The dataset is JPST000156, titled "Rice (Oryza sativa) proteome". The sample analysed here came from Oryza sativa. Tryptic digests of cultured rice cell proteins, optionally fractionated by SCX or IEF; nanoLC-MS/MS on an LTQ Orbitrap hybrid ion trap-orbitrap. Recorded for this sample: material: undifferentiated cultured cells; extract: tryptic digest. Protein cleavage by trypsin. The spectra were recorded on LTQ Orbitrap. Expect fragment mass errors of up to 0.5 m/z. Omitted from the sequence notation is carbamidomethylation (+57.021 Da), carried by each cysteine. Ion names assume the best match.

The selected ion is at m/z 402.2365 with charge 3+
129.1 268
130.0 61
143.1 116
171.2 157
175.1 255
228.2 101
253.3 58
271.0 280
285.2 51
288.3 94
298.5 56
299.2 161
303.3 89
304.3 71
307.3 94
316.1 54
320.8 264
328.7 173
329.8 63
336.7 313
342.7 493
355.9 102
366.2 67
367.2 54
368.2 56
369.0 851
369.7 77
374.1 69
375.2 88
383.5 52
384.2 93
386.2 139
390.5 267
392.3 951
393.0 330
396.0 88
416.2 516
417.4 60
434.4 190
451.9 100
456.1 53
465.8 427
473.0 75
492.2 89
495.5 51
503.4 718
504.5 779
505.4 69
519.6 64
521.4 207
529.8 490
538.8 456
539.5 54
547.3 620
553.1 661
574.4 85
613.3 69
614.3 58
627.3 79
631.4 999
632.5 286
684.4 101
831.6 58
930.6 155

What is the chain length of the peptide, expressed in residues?
Its length is 9 residues.

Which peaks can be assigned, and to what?
m/z 129.1: a1 or y1-H2O
m/z 342.7: b5++
m/z 374.1: y3
m/z 386.2: y6++
m/z 416.2: b6++
m/z 434.4: b3
m/z 465.8: b7++
m/z 521.4: y4
m/z 529.8: b8++
m/z 547.3: b4
m/z 684.4: b5
m/z 831.6: b6
m/z 930.6: b7

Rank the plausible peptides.
RNYLHFVKK (prob. 99%)

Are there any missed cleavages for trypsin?
Missed after R1 and K8; count 2.

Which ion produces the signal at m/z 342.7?
That peak, m/z 342.7, is b5++: the first 5 residues (RNYLH), charge 2+.

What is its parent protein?
Pectinesterase (OsJ_26414, B9FZL3), residues 89 to 97 (shared; other genes: 6).